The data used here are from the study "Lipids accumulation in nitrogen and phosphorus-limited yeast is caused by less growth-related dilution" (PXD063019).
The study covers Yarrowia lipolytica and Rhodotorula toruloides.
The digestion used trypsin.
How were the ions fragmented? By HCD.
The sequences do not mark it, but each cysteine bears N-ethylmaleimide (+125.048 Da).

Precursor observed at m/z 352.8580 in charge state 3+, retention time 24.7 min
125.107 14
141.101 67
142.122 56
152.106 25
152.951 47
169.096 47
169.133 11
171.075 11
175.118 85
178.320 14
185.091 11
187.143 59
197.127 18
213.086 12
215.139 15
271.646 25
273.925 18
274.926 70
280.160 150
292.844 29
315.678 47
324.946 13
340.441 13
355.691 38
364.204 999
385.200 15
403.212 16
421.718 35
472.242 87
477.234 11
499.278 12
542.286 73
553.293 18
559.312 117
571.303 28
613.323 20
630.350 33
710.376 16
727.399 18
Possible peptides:
1) LTDPAPMRR	99%
PTMs: none | Chemical formula: C44H77N15O13S | Calculated mass: 1055.5546 Da | Precursor mass error: -2.3 ppm | Matched intensity: 84% | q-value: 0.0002 | Residues whose order the peaks leave open: P6-R8
Peak identities: 175.118: y1, 559.312: y4, 280.160: y4^2+, 630.350: y5, 315.678: y5^2+, 727.399: y6, 364.204: y6^2+, 421.718: y7^2+, 472.242: y8^2+, 215.139: b2, 542.286: y4-17, 271.646: y4-17^2+, 613.323: y5-17, 710.376: y6-17, 355.691: y6-17^2+, 197.127: b2-18, 187.143: a2, 141.101: internal PA-28, 169.096: internal PA, 185.091: internal DP-28, 213.086: internal DP, 385.200: internal PMR, 553.293: internal PAPMR